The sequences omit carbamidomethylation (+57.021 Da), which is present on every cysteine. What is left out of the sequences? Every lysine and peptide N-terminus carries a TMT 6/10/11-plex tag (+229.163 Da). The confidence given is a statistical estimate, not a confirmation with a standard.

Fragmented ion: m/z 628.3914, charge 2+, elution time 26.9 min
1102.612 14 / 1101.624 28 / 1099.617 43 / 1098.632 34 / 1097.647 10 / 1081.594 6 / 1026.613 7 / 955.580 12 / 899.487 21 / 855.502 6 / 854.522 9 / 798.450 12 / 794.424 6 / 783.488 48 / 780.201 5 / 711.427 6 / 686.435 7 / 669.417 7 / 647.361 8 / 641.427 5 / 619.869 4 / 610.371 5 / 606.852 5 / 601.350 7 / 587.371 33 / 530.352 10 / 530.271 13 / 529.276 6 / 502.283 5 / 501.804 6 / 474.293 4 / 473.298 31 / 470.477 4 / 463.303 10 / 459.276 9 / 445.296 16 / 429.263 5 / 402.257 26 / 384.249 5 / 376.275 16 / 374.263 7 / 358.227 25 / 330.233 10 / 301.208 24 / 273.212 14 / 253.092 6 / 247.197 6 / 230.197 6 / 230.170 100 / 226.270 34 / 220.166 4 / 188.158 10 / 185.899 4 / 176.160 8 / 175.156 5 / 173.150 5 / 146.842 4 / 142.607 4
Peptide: ATAPVGGPK
Match confidence: almost certain
Chemical formula: C51[13C]8H100N12[15N]2O15
Monoisotopic mass: 1254.7702 Da
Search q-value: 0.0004
Taxon: Homo sapiens
Observed mass: 1254.768 Da
Identified fragments:
1102.612 14 ? / 1101.624 28 ? / 1099.617 43 ? / 1098.632 34 ? / 1097.647 10 ? / 1081.594 6 ? / 1026.613 7 ? / 955.580 12 y8 / 899.487 21 ? / 855.502 6 ? / 854.522 9 y7 / 798.450 12 ? / 794.424 6 ? / 783.488 48 y6 / 780.201 5 ? / 711.427 6 ? / 686.435 7 y5 / 669.417 7 b5 / 647.361 8 ? / 641.427 5 ? / 619.869 4 prec-17^2 / 610.371 5 ? / 606.852 5 ? / 601.350 7 ? / 587.371 33 y4 / 530.352 10 y3 / 530.271 13 ? / 529.276 6 ? / 502.283 5 ? / 501.804 6 ? / 474.293 4 ? / 473.298 31 b3 / 470.477 4 ? / 463.303 10 ? / 459.276 9 ? / 445.296 16 a3 / 429.263 5 ? / 402.257 26 b2 / 384.249 5 b2-18 / 376.275 16 y1 / 374.263 7 a2 / 358.227 25 ? / 330.233 10 ? / 301.208 24 b1 / 273.212 14 a1 / 253.092 6 ? / 247.197 6 ? / 230.197 6 ? / 230.170 100 whole tag / 226.270 34 ? / 220.166 4 ? / 188.158 10 ? / 185.899 4 ? / 176.160 8 ? / 175.156 5 ? / 173.150 5 ? / 146.842 4 ? / 142.607 4 ?

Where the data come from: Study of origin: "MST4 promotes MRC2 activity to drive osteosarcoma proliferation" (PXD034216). Species sampled: Homo sapiens. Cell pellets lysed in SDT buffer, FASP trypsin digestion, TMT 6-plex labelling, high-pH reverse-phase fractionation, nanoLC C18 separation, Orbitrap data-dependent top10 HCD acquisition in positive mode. Sample details: strain: SaOS-2; material: osteosarcoma cells; tmt mix: MST4 overexpression and empty vector control, three replicates each. Proteins were cut into peptides with trypsin. MS instrument: Orbitrap Fusion | fragmentation: HCD.